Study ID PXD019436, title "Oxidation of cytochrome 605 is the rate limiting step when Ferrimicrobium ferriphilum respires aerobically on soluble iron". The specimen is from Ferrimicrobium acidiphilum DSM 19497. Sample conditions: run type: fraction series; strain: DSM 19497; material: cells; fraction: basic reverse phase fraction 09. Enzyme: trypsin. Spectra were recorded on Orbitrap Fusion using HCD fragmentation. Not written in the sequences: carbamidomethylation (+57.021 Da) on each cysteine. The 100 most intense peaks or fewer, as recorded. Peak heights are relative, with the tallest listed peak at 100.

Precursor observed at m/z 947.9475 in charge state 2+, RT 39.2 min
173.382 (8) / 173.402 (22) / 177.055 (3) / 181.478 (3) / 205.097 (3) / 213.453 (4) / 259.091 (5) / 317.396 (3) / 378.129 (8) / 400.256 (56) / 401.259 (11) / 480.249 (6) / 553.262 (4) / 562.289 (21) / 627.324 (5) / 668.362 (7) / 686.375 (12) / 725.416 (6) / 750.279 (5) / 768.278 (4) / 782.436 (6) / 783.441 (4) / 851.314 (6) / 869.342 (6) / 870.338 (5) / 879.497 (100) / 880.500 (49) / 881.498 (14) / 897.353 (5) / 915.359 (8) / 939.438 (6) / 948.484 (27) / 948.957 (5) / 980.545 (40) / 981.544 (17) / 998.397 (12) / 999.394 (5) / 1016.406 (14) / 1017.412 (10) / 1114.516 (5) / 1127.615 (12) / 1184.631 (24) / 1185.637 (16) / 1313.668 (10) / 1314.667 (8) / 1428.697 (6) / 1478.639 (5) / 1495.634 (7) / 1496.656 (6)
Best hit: GFFDDEGFTPGPEVPGVK - 99%
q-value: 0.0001
Taxon: Ferrimicrobium acidiphilum
Explained peaks:
ion	m/z
y9	879.50
y4	400.26
y9 isotope	880.50
y10	980.55
y12	1184.63
y10 isotope	981.54
y12 isotope	1185.64
y9 2nd isotope	881.50
b9	1016.41
y11	1127.62
b9-H2O	998.40
y4 isotope	401.26
y13	1313.67
b9 isotope	1017.41
y13 isotope	1314.67
b8	915.36
internal FDD	378.13
b14	1495.63
y8	782.44
p-NH3++	939.44
y7	725.42
y14	1428.70
internal PGPEV	480.25
b7-H2O	750.28
b8-H2O	897.35
b9-H2O isotope	999.39
y8 isotope	783.44
b7	768.28
b2	205.10